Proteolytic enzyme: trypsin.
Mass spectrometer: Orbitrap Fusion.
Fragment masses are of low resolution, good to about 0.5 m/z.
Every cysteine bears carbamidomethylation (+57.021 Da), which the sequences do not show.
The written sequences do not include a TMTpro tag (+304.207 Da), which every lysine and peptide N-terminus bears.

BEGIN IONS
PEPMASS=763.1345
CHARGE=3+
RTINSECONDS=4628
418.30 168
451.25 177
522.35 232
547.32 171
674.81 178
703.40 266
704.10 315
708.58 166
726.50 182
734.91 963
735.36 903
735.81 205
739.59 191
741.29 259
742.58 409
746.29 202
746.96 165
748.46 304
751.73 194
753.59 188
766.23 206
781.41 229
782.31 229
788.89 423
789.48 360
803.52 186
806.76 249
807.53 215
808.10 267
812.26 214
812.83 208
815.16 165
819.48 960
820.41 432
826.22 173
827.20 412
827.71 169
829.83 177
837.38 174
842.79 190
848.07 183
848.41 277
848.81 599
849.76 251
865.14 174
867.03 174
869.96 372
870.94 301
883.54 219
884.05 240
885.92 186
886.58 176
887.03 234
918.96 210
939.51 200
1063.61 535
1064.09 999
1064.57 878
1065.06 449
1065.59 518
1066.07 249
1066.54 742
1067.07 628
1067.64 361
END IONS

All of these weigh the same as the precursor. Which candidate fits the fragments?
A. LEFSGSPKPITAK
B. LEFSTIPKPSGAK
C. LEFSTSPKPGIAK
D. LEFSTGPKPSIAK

D - LEFSTGPKPSIAK.

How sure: 0.99
Ion assignments: b1 = 418.30, y1 = 451.25, y2 = 522.35, b2 = 547.32, y8²⁺ = 703.40, b8²⁺ = 734.91, b4 = 781.41, y5 = 819.48, y5 13C = 820.41, b10²⁺ = 827.20, b11²⁺ = 883.54, b12²⁺ = 918.96, b6 = 939.51